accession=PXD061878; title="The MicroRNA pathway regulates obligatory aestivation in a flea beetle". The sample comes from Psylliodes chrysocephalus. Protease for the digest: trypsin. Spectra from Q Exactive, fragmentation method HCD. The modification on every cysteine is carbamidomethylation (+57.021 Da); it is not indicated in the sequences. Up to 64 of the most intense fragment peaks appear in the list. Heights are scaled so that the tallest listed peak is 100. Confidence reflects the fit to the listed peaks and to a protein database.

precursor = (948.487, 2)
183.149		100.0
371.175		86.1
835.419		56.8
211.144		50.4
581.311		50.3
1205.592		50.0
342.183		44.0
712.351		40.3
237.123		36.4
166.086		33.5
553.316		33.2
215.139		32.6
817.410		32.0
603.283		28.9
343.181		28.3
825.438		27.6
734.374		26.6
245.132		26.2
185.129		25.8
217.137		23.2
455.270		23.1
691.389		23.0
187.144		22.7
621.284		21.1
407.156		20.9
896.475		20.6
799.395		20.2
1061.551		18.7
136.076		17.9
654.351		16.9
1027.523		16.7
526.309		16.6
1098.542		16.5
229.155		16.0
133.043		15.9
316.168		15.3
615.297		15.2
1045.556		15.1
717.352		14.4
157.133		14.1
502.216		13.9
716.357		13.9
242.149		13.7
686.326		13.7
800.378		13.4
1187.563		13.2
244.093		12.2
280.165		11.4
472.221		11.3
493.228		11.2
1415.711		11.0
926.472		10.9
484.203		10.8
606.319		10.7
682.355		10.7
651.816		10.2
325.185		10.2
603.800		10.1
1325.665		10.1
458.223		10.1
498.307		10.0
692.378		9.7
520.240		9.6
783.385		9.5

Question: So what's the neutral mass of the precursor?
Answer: M = (m/z − 1.00728) × 2 = 1894.959 Da.

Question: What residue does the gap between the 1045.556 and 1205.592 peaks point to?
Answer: The step is 160.036; cysteine (C) with carbamidomethylation has residue mass 160.031 and matches it.

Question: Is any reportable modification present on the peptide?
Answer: No.

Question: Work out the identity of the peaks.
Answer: 166.086 y1; 237.123 y2; 691.389 y6; 1061.551 y9; 215.139 b2; 493.228 b4; 621.284 b5; 734.374 b6; 835.419 b7; 1045.556 b9; 1205.592 b10; 1415.711 b12; 603.283 b5-H2O; 716.357 b6-H2O; 717.352 b6-NH3; 817.410 b7-H2O; 1187.563 b10-H2O; 187.144 a2; 316.168 internal MLA; 342.183 internal PIM; 371.175 internal PLC; 407.156 internal YDQ; 455.270 internal PIML; 458.223 internal DQLT; 472.221 internal TPLC; 502.216 internal CPIM; 520.240 internal LYDQ; 526.309 internal PIMLA; 581.311 internal PLCPI; 712.351 internal PLCPIM; 133.043 imm C(cam); 136.076 imm Y

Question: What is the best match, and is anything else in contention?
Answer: TLYDQLTPLCPIMLAF
Conf.: confident, 99%

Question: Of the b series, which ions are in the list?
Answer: b2, b4, b5, b6, b7, b9, b10 and b12.

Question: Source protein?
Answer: Glutamate--cysteine ligase (PSYICH_LOCUS5878, A0A9P0CSK8), residues 260 to 275.

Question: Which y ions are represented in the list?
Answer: y1, y2, y6 and y9.